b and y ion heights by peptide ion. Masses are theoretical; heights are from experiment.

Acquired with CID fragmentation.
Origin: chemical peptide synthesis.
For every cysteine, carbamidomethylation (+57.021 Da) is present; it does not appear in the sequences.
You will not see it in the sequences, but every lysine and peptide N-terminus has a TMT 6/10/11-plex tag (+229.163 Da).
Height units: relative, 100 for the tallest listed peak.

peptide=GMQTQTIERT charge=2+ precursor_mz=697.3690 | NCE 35
647.338,100 <b4>|637.840,17 <b9^2+>|1118.571,11 <b8>|876.445,9 <b6>|775.397,8 <b5>
989.529,8 <b7>|546.291,6 <b3>|848.447,5 <y7>|276.167,4 <y2>|976.506,4 <y8>
287.192,3 <b1>|418.232,3 <b2>|518.293,3 <y4>|619.341,3 <y5>|747.400,3 <y6>
1107.546,2 <y9>

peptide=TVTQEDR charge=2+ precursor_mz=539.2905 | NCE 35
788.435,100 <b5>|903.462,94 <b6>|290.146,65 <y2>|175.119,37 <y1>|531.334,23 <b3>
659.393,21 <b4>|430.286,19 <b2>|747.363,14 <y6>|648.295,11 <y5>|331.218,10 <b1>
419.188,2 <y3>|547.247,2 <y4>

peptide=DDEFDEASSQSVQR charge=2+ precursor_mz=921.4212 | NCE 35
851.362,100 <b5>|991.480,88 <y9>|460.224,39 <b2>|862.438,30 <y8>|1382.618,30 <y12>
980.405,26 <b6>|1253.576,20 <y11>|1051.442,19 <b7>|589.267,18 <b3>|1106.507,14 <y10>
1497.645,14 <y13>|345.197,12 <b1>|736.335,12 <b4>|791.401,12 <y7>|1138.474,9 <b8>
704.369,8 <y6>|1667.723,7 <b13>|1353.564,5 <b10>|489.278,4 <y4>|1440.596,4 <b11>
617.337,3 <y5>|1225.506,3 <b9>|1539.665,3 <b12>|303.178,1 <y2>|402.246,1 <y3>

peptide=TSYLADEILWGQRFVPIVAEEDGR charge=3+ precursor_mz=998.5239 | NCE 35
1381.716,100 <b22^2+>|1057.555,45 <y18^2+>|880.461,36 <b6>|881.970,25 <b13^2+>|1259.681,15 <b20^2+>
1005.038,14 <b15^2+>|955.504,13 <b14^2+>|1235.672,13 <b9>|985.495,12 <y9>|1110.107,12 <b17^2+>
1159.641,12 <b18^2+>|1009.504,11 <b7>|1122.588,10 <b8>|694.397,9 <b4>|1150.587,8 <y20^2+>
1332.177,8 <y23^2+>|581.313,7 <b3>|1231.632,7 <y11>|1324.202,7 <b21^2+>|1410.226,7 <b23^2+>
765.434,6 <b5>|936.492,6 <y16^2+>|1115.069,6 <y19^2+>|1421.751,6 <b10>|786.910,5 <y14^2+>
1053.565,5 <b16^2+>|1084.563,5 <y10>|476.210,4 <y4>|775.358,4 <y7>|1195.160,4 <b19^2+>
1207.129,4 <y21^2+>|418.250,3 <b2>|676.290,3 <y6>|879.950,3 <y15^2+>|888.442,3 <y8>
1288.661,3 <y22^2+>|331.218,2 <b1>|347.167,2 <y3>|605.253,2 <y5>|616.320,1 <y11^2+>
758.399,1 <y13^2+>|1387.733,1 <y12>|1478.773,1 <b11>

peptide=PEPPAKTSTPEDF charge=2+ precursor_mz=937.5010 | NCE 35
854.962,100 <b12^2+>|456.266,33 <b2>|1418.736,32 <y11>|684.400,18 <b9^2+>|797.448,16 <b11^2+>
633.877,8 <b8^2+>|590.361,5 <b7^2+>|709.872,5 <y11^2+>|1367.793,4 <b9>|507.209,3 <y4>
539.837,3 <b6^2+>|661.346,2 <y10^2+>|721.408,2 <b5>|1078.666,2 <b6>|1153.594,2 <y8>
1321.684,2 <y10>|553.318,1 <b3>|1224.631,1 <y9>|1266.746,1 <b8>

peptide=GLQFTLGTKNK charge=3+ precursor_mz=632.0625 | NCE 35
759.956,100 <b10^2+>|683.927,92 <y8^2+>|747.956,92 <y9^2+>|503.326,75 <y5^2+>|610.392,75 <y7^2+>
528.334,67 <b3>|559.869,67 <y6^2+>|490.319,58 <y2>|776.450,58 <b5>|702.934,50 <b9^2+>
847.577,50 <y3>|1005.646,50 <y5>|675.403,42 <b4>|889.534,42 <b6>|287.192,33 <b1>
376.276,33 <y1>|400.276,33 <b2>|474.816,33 <y4^2+>|424.292,25 <y3^2+>|804.498,25 <y10^2+>
946.556,25 <b7>|1118.730,17 <y6>|948.624,8 <y4>|1047.604,8 <b8>|1219.777,8 <y7>

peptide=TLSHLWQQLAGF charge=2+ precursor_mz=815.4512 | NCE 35
704.401,100 <b10^2+>|612.340,90 <b8^2+>|668.393,82 <b4>|732.912,47 <b11^2+>|781.477,19 <b5>
967.556,18 <b6>|548.311,15 <b7^2+>|1095.615,13 <b7>|484.282,4 <b6^2+>|1223.673,4 <b8>
531.334,3 <b3>|535.287,3 <y5>|663.346,3 <y6>|849.425,3 <y7>|650.346,2 <y11^2+>
444.302,1 <b2>|1099.568,1 <y9>|1186.600,1 <y10>

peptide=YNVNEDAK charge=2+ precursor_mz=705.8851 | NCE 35
447.313,100 <y2>|964.457,97 <b6>|805.425,19 <y5>|1018.537,19 <y7>|507.276,17 <b2>
562.340,14 <y3>|606.345,13 <b3>|393.234,12 <b1>|849.430,12 <b5>|376.276,11 <y1>
904.494,10 <y6>|691.382,7 <y4>|1035.495,7 <b7>|720.388,6 <b4>